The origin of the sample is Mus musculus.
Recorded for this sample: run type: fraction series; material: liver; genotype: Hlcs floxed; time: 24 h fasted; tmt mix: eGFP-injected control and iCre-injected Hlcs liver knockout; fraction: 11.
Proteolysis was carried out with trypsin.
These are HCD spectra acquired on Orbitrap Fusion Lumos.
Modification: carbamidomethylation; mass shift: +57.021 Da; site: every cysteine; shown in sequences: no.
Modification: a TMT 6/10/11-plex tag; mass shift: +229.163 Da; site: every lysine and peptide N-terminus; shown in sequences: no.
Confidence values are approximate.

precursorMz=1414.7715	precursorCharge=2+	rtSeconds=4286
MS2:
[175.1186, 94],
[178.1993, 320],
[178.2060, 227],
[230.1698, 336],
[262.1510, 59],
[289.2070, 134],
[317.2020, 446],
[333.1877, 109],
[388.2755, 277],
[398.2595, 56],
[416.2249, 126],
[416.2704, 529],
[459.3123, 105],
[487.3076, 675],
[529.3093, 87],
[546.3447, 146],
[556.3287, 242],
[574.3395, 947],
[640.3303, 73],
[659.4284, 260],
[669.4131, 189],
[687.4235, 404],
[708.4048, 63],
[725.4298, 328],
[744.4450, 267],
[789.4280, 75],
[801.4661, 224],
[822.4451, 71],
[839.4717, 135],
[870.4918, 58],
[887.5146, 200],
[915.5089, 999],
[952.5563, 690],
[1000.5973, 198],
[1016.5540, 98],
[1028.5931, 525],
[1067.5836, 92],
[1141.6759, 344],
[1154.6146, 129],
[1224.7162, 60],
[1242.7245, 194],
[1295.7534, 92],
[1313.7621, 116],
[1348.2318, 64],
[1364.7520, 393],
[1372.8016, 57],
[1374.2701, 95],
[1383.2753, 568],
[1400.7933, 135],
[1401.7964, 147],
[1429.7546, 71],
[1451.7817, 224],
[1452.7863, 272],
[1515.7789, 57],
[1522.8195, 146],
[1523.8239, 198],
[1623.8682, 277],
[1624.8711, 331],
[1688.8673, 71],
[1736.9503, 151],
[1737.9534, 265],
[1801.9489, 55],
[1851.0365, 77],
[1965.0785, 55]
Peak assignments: 175.12 [y1]; 262.15 [y2]; 333.19 [y3]; 789.43 [y7]; 1016.55 [y9]; 1515.78 [y14]; 317.20 [b1]; 416.27 [b2]; 487.31 [b3]; 574.34 [b4]; 687.42 [b5]; 744.45 [b6]; 801.47 [b7]; 915.51 [b8]; 1028.59 [b9]; 1141.68 [b10]; 1242.72 [b11]; 1313.76 [b12]; 1400.79 [b13]; 416.22 [y4-CH4SO]; 529.31 [y5-CH4SO]; 725.43 [y7-CH4SO]; 839.47 [y8-CH4SO]; 952.56 [y9-CH4SO]; 1067.58 [y10-CH4SO]; 1154.61 [y11-CH4SO]; 1364.75 [y13-CH4SO]; 1451.78 [y14-CH4SO]; 1522.82 [y15-CH4SO]; 1623.87 [y16-CH4SO]; 1736.95 [y17-CH4SO]; 398.26 [b2-H2O]; 556.33 [b4-H2O]; 669.41 [b5-H2O]; 1224.72 [b11-H2O]; 1295.75 [b12-H2O]; 289.21 [a1]; 388.28 [a2]; 459.31 [a3]; 546.34 [a4]; 659.43 [a5]; 887.51 [a8]; 1000.60 [a9]; 1372.80 [a13]; 640.33 [int(PISDLN)]; 230.17 [tag ion]; 1401.80 [b13 13C]; 1452.79 [y14-CH4SO 13C]; 1523.82 [y15-CH4SO 13C]; 1624.87 [y16-CH4SO 13C]; 1737.95 [y17-CH4SO 13C]
Best match: SVASIGGNIITASPISDLNPVLM[Oxidation]ASR - very strong
Modified residues: oxidation on M23 | Calculated mass: 2827.5316 Da | Matched intensity: 88% | Bond coverage: 18 of 25 | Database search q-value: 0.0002 | Protein match: Xanthine dehydrogenase/oxidase (Xdh, Q00519) | Location: 346-371 | Neutral mass: 2827.528 Da | Residues the ladder does not order: P14-D17, L18-N19, P20-M23